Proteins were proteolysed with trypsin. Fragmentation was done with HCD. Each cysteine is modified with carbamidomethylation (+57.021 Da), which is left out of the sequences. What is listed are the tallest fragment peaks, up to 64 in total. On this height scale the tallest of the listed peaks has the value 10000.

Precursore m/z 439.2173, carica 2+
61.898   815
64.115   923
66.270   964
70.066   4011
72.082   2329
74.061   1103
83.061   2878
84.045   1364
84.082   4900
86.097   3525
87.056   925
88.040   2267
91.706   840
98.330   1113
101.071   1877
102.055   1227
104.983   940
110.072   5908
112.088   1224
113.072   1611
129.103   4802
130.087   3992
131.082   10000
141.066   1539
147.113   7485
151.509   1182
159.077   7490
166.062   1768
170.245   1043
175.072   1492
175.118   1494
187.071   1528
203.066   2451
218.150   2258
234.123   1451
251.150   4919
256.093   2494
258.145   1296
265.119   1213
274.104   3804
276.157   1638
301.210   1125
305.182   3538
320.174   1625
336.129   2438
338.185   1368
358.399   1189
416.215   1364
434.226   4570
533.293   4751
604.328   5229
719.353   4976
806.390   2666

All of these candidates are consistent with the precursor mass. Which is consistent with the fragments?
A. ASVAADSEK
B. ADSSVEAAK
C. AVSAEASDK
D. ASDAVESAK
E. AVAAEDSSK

Answer D: ASDAVESAK.

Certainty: confident, 99%
Ions assigned: 147.113 -> y(1) | 218.150 -> y(2) | 305.182 -> y(3) | 434.226 -> y(4) | 533.293 -> y(5) | 604.328 -> y(6) | 719.353 -> y(7) | 806.390 -> y(8) | 159.077 -> b(2) | 274.104 -> b(3) | 129.103 -> y(1)-H2O | 130.087 -> y(1)-NH3 | 416.215 -> y(4)-H2O | 258.145 -> y(5)-H2O^2+ | 141.066 -> b(2)-H2O | 256.093 -> b(3)-H2O | 131.082 -> a(2) | 175.072 -> int SD-CO | 187.071 -> int DA | 203.066 -> int SD | 72.082 -> imm. V | 84.045 -> imm. E-H2O | 84.082 -> imm. K-NH3 | 88.040 -> imm. D | 102.055 -> imm. E